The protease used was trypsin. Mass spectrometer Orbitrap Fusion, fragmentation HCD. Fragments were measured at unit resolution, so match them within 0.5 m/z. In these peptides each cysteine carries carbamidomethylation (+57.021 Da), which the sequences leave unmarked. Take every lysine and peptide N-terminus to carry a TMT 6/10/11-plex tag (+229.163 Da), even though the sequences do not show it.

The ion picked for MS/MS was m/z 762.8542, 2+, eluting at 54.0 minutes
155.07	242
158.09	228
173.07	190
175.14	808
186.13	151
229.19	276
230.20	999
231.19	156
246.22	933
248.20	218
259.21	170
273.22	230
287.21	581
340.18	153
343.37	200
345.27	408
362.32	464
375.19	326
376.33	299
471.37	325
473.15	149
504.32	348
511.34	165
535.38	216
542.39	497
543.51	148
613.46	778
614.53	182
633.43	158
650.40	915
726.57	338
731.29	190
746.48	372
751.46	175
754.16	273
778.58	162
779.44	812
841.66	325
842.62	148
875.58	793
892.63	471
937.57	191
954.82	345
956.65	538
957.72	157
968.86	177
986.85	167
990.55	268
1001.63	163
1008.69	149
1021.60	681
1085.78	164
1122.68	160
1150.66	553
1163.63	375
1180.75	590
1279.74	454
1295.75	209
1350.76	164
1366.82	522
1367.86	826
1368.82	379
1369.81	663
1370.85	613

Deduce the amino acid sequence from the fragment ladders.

The precursor's neutral mass is 1523.694 Da, given m/z 762.8542 and charge 2+.

Starting from water plus a proton (19.018), the y series reads from the C-terminus:
y1 175.14: +156.12 = R
y2 246.22: +71.08 = A
y3 375.19: +128.97 = E
y4 504.32: +129.13 = E
y5 633.43: +129.11 = E
y6 746.48: +113.05 = L/I
y7 875.58: +129.10 = E
y8 990.55: +114.97 = D
y? 1180.75: +190.20 = an unassigned stretch
How far from the last y ion to MH+? 343.95 = D with the terminal +229.16

From a start of one proton (1.007), the b ions read from the N-terminal end:
b1 345.27: +344.26 = D with the terminal +229.16
b? 535.38: +190.11 = an unassigned stretch
b? 650.40: +115.02 = D
b? 779.44: +129.04 = E
b? 892.63: +113.19 = L/I
b? 1021.60: +128.97 = E
b? 1150.66: +129.06 = E
b? 1279.74: +129.08 = E
b? 1350.76: +71.02 = A
Delta mass, final b ion to full peptide (MH+ minus water): 155.93 = R

These steps get as far as D[gap 190.11]DELEEEAR, leaving the gaps open. L = Leu or Ile.

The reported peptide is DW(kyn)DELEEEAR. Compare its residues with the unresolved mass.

190.11: W(kyn), 190.074 by calculation
Peptide mass: 1523.694 Da (calculated).

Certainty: high, 90%
Fragment annotation: {"175.14": "y1", "246.22": "y2", "375.19": "y3", "504.32": "y4", "633.43": "y5", "746.48": "y6", "875.58": "y7", "990.55": "y8", "1180.75": "y9", "345.27": "b1", "535.38": "b2", "650.40": "b3", "779.44": "b4", "892.63": "b5", "1021.60": "b6", "1150.66": "b7", "1279.74": "b8", "1350.76": "b9", "229.19": "y2-NH3", "751.46": "a4", "754.16": "prec-H2O^2"}